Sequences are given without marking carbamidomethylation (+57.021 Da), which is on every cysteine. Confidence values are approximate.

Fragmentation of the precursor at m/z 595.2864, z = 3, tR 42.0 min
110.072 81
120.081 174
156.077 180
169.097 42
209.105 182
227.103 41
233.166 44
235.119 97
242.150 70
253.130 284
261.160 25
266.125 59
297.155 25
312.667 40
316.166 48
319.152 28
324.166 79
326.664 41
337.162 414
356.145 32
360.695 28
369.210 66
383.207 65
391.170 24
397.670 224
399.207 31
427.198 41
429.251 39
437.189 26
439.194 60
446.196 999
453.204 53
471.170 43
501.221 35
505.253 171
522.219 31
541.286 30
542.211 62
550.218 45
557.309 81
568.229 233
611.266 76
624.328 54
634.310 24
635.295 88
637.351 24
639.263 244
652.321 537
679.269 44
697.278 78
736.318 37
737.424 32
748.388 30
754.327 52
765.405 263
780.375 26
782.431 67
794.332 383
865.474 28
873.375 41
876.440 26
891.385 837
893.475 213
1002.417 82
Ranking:
#1 AHQPAFLQPPEEDAPH [99%]
Modified residues: none; Monoisotopic mass: 1782.8325 Da; Protein match: Interleukin-1 receptor-associated kinase-like 2 (IRAK2, O43187); Protein positions: 148-163; Observed mass: 1782.837 Da; Residues whose order the peaks leave open: A1-H2, P4-A5
Annotation: 156.077 (y1), 253.130 (y2), 324.166 (y3), 439.194 (y4), 697.278 (y6), 794.332 (y7), 397.670 (y7²⁺), 891.385 (y8), 446.196 (y8²⁺), 209.105 (b2), 337.162 (b3), 505.253 (b5), 652.321 (b6), 326.664 (b6²⁺), 765.405 (b7), 383.207 (b7²⁺), 235.119 (y2-H2O), 679.269 (y6-H2O), 873.375 (y8-H2O), 437.189 (y8-H2O²⁺), 1002.417 (y9-NH3), 501.221 (y9-H2O²⁺), 319.152 (b3-H2O), 634.310 (b6-H2O), 635.295 (b6-NH3), 876.440 (b8-NH3), 624.328 (a6), 169.097 (internal PA), 227.103 (internal PE), 233.166 (internal FL-CO), 242.150 (internal LQ), 261.160 (internal FL), 266.125 (internal HQ), 297.155 (internal QPA), 316.166 (internal PAF), 356.145 (internal PEE), 429.251 (internal PAFL), 471.170 (internal PEED), 542.211 (internal PEEDA), 557.309 (internal PAFLQ), 568.229 (internal PPEED), 639.263 (internal PPEEDA), 110.072 (Imm-H), 120.081 (Imm-F)

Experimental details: Origin (species): Homo sapiens. Peptides were fragmented with HCD.